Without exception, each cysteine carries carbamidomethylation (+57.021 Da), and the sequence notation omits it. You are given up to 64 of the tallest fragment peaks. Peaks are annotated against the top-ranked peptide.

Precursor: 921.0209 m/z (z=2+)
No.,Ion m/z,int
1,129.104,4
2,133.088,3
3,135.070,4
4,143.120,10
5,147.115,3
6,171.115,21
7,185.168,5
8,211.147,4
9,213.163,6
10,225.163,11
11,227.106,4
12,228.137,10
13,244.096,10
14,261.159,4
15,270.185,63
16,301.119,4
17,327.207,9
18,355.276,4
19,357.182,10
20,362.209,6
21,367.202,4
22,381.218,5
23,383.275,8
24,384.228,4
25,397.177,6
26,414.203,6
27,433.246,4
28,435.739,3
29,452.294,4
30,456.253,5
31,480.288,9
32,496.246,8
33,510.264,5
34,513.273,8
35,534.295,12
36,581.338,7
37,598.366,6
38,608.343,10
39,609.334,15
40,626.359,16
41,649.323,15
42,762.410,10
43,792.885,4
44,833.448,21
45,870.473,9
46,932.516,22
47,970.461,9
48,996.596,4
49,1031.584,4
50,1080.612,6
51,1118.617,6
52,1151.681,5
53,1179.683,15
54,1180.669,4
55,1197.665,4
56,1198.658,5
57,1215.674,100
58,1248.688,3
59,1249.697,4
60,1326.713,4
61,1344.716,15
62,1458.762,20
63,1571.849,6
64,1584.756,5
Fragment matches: y1 +K = 147.115, y2 +N = 261.159, y3 +T = 362.209, y4 +A = 433.246, y5 +T = 534.295, y6 +D = 649.323, y7 +L = 762.410, y8 +A = 833.448, y9 +V = 932.516, y10 +V = 1031.584, y11 +S = 1118.617, y12 +P = 1215.674, y12^2 = 608.343, y13 +E = 1344.716, y14 +N = 1458.762, y15 +L = 1571.849, b2 +GI = 171.115, b3 +V = 270.185, b6 +LNE = 626.359, y1-18 = 129.104, y12-18 = 1197.665, y12-17 = 1198.658, y13-18 = 1326.713, b5-17 = 480.288, b6-17 = 609.334, a2 = 143.120, a6 = 598.366, internal-IV-28 = 185.168, internal-IV = 213.163, internal-EP = 227.106, internal-LN = 228.137, internal-NE = 244.096, internal-VLN = 327.207, internal-LNE = 357.182, internal-VLNE = 456.253
Possible identities:
  GIVLNEPSVVALDTATNK (prob. 99%)
Formula: C80H137N21O28
Precursor mass error: +17.9 ppm
Intensity explained: 74%
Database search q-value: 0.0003
Source protein: Cell shape-determining protein MreB (mbl, A0A1D2JY36)
Residues: 22-39
Species: Brochothrix thermosphacta
Apparently also in the isolation window: RGAINMNLPLVPETTSVGTYETSQGK, charge 3, m/z 921.82; its peaks: b8 = 870.473, y9 = 970.461, b10 = 1080.612, b11 = 1179.683, y15 = 1584.756

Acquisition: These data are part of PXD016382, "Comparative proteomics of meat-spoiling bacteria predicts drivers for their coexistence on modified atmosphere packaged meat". Enzyme used for proteolysis: trypsin. Instrument and fragmentation method: Q Exactive HF-X, HCD.